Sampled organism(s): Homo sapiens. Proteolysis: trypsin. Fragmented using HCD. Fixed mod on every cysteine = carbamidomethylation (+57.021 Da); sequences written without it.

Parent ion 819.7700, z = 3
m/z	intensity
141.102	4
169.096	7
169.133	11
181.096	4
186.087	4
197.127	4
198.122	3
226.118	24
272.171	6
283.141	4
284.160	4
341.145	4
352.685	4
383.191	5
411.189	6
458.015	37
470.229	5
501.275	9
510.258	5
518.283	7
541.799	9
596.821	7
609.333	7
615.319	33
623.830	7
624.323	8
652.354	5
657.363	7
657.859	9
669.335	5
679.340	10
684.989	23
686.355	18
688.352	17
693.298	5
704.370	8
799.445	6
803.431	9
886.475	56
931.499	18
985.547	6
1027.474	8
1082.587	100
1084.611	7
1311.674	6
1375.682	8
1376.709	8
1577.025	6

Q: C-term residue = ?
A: Arginine [R].

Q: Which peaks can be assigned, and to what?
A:
* 272.17 = y(2)
* 501.28 = y(4)
* 615.32 = y(5)
* 686.36 = y(6)
* 799.45 = y(7)
* 886.48 = y(8)
* 985.55 = y(9)
* 1082.59 = y(10)
* 541.80 = y(10)^2
* 226.12 = b(2)
* 704.37 = b(6)
* 352.69 = b(6)^2
* 803.43 = b(7)
* 931.50 = b(8)
* 624.32 = b(11)^2
* 1375.68 = b(12)
* 688.35 = b(12)^2
* 669.34 = y(6)-17
* 596.82 = y(11)-18^2
* 679.34 = b(12)-18^2
* 198.12 = a(2)
* 169.13 = int PV-28
* 186.09 = int AN
* 197.13 = int PV
* 284.16 = int PVS

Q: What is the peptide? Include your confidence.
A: PQVQ(deam)LHVQSQTQPVSLANTQPR
Chance of being right: 98%